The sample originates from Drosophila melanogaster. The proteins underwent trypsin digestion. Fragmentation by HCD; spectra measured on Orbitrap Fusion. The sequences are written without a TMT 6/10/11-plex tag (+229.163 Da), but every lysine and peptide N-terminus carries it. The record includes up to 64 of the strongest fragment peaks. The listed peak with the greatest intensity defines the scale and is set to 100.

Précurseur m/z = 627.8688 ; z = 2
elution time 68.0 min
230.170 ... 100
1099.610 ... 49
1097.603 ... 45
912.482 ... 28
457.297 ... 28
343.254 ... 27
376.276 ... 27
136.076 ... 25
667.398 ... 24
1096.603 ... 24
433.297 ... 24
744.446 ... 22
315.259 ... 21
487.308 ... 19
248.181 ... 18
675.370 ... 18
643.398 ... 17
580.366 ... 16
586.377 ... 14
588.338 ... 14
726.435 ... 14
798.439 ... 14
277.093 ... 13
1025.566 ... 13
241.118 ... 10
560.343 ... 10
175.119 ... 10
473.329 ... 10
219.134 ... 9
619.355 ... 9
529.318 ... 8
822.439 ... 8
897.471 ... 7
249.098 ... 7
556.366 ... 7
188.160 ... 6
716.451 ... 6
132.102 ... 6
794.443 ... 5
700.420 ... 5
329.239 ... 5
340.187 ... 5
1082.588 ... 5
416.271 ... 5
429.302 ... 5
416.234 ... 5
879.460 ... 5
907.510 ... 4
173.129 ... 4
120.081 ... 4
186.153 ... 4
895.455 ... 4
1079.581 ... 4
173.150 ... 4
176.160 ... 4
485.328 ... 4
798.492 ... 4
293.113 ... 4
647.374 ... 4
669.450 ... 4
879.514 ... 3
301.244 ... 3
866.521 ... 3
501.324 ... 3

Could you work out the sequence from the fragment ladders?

The precursor m/z of 627.8688 at charge 2+ translates to a neutral mass of 1253.723 Da.

y series, C-terminal residue first, counted from water plus a proton (19.018):
y1 376.276: +357.258 = K(+229.16)
y2 433.297: +57.021 = G
y3 580.366: +147.069 = F
y4 667.398: +87.032 = S
y5 798.439: +131.041 = M
y6 912.482: +114.043 = N
Step from the final y ion to the whole peptide (MH+): 342.25 = L/I with the terminal +229.16

b ions: N-terminus first, starting mass one proton (1.007):
b1 343.254: +342.247 = L/I with the terminal +229.16
b2 457.297: +114.043 = N
b3 588.338: +131.041 = M
b4 675.370: +87.032 = S
b5 822.439: +147.069 = F
b6 879.460: +57.021 = G
Taking water and the last b ion from MH+ leaves 357.26 = K(+229.16)

Peptide: LNMSFGK | calculated mass: 1253.721 Da. These steps cannot tell L from I.

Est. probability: 99%
Fragment matches: y1 (376.276), y2 (433.297), y3 (580.366), y4 (667.398), y5 (798.439), y6 (912.482), b1 (343.254), b2 (457.297), b3 (588.338), b4 (675.370), b5 (822.439), b6 (879.460), y2-NH3 (416.271), y6-NH3 (895.455), a1 (315.259), a2 (429.302), a3 (560.343), a4 (647.374), a5 (794.443), p-NH3^2 (619.355), immonium F (120.081), intact tag (230.170)